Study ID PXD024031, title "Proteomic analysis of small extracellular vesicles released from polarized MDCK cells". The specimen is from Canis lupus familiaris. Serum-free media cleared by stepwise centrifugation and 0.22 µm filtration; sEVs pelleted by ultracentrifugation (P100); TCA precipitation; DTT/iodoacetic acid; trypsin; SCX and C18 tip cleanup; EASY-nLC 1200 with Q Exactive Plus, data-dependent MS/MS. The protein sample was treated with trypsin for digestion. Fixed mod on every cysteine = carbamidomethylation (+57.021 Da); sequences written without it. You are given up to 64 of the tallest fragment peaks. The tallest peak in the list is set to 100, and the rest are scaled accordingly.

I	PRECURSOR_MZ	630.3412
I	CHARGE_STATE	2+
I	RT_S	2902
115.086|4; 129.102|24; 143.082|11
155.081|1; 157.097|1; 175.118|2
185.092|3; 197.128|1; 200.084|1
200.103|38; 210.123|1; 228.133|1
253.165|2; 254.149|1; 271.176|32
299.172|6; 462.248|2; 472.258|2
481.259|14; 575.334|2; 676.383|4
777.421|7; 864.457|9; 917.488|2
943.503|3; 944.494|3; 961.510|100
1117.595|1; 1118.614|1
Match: AAGVPSTTITWR [99%]
Formula: C56H90N16O17; Theoretical neutral mass: 1258.6670 Da; Share of listed intensity explained: 97%; Cleavages seen: 9 of 11; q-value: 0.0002; Observed mass: 1258.668 Da
Ions assigned:
m/z 961.510: y8
m/z 200.103: b3
m/z 271.176: a4
m/z 129.102: internal-GV-CO
m/z 481.259: y8²⁺
m/z 143.082: b2
m/z 864.457: y7
m/z 777.421: y6
m/z 299.172: b4
m/z 115.086: a2
m/z 676.383: y5
m/z 943.503: y8-H2O
m/z 185.092: internal-PS
m/z 944.494: y8-NH3
m/z 462.248: y3
m/z 575.334: y4
m/z 175.118: y1
m/z 472.258: y8-H2O²⁺
m/z 157.097: internal-GV
m/z 1117.595: y10
m/z 228.133: internal-AGV
m/z 254.149: internal-GVP
m/z 197.128: internal-VP